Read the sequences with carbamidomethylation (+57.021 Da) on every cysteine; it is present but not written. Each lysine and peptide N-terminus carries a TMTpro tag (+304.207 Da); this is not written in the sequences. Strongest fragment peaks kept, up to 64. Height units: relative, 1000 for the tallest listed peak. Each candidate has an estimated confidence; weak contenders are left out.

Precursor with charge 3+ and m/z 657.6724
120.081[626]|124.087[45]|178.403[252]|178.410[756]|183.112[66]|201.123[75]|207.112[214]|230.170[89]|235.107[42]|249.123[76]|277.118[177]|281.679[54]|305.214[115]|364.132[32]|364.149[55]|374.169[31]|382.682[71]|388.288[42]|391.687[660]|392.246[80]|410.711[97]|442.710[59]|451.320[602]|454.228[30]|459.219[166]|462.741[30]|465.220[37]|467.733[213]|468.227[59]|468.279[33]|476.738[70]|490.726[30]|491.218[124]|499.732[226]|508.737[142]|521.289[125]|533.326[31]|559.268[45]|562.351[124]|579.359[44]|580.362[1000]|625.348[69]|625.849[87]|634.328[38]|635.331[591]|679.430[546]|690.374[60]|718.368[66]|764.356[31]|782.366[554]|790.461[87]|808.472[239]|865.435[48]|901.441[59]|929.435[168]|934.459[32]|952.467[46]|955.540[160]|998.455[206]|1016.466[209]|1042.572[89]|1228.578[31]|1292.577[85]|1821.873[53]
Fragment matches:
* 451.320 = y1 +K
* 580.362 = y2 +E
* 679.430 = y3 +V
* 808.472 = y4 +E
* 955.540 = y5 +F
* 1042.572 = y6 +S
* 392.246 = b1 +S
* 521.289 = b2 +E
* 635.331 = b3 +N
* 782.366 = b4 +M[Oxidation]
* 929.435 = b5 +F
* 1016.466 = b6 +S
* 1292.577 = b8 +FE
* 562.351 = y2-H2O
* 281.679 = y2-H2O^2
* 790.461 = y4-H2O
* 718.368 = b4-CH4SO
* 764.356 = b4-H2O
* 865.435 = b5-CH4SO
* 952.467 = b6-CH4SO
* 998.455 = b6-H2O
* 1228.578 = b8-CH4SO
* 901.441 = a5
* 207.112 = internal-FS-CO
* 235.107 = internal-FS
* 249.123 = internal-FE-CO
* 277.118 = internal-FE
* 364.149 = internal-SFE
* 120.081 = imm. F
* 305.214 = intact tag
Best hit: SENM[Oxidation]FSFEVEK (99%)
PTMs: oxidation on M4
Elemental formula: C75[13C]14H137N15[15N]4O28S
Theoretical neutral mass: 1969.9952 Da
Mass error: +0.1 ppm
Source protein: Threonine--tRNA ligase 1, cytoplasmic (TARS1, P26639)
Residues: 393-403
Taxon: Homo sapiens
Neutral mass: 1969.995 Da
Stretches of unproven order: none

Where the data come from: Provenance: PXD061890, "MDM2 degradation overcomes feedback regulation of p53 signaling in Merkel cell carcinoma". Sample origin: Homo sapiens. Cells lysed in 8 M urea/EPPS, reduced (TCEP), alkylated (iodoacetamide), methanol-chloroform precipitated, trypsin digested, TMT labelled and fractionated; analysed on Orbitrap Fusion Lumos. Peptides were generated by digestion with trypsin. MS instrument: Orbitrap Fusion Lumos | fragmentation: HCD.